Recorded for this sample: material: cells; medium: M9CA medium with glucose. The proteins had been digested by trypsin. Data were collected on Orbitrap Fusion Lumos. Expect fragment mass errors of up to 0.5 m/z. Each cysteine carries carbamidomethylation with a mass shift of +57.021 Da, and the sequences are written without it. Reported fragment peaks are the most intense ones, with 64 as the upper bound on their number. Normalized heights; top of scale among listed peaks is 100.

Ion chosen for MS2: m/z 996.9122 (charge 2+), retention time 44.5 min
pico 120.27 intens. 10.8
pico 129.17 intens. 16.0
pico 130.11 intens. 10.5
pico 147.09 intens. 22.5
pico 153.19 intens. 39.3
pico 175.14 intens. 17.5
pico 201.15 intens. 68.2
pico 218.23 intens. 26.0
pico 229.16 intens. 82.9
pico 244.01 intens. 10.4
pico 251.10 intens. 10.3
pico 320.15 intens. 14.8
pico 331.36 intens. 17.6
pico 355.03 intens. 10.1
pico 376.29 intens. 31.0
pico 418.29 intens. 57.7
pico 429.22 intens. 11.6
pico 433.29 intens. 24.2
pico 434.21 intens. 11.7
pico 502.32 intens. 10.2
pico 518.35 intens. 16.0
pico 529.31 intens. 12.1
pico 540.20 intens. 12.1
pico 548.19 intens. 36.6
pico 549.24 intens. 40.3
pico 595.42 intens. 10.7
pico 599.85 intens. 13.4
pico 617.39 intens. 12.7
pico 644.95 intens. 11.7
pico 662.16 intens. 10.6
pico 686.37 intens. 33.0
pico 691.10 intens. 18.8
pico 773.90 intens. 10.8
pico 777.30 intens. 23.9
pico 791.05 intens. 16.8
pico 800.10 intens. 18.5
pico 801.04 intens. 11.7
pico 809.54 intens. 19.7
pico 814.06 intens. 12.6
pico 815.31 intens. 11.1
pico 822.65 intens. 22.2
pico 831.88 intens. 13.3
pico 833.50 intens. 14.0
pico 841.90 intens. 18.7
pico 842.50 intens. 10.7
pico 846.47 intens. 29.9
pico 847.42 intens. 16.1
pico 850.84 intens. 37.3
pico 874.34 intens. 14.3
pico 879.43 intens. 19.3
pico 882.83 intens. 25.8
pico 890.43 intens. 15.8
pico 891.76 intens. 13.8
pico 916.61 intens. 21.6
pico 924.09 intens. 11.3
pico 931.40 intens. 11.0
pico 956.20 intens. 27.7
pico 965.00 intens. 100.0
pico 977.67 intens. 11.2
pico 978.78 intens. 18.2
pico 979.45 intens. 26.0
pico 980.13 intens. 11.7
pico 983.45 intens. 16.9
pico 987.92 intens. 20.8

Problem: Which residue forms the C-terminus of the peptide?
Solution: Lysine, K.

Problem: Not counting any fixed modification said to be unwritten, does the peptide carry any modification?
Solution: Yes, oxidation on M10.

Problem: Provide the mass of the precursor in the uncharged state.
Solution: Result 1991.810 Da; calc: (m/z − 1.00728) × 2.

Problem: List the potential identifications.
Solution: PMFGDNGSGM(ox)HCHMSLAK 0.99

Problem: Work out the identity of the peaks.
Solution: 120.27 is F immonium | 129.17 is y1-H2O | 147.09 is y1 | 201.15 is a2 | 218.23 is y2 | 229.16 is b2 | 331.36 is y3 | 376.29 is b3 | 418.29 is y4 | 433.29 is b4 | 548.19 is b5 | 549.24 is y5 | 662.16 is b6 | 686.37 is y6 | 809.54 is y15++ | 846.47 is y7 | 847.42 is y7 13C | 983.45 is y8 | 987.92 is precursor-H2O++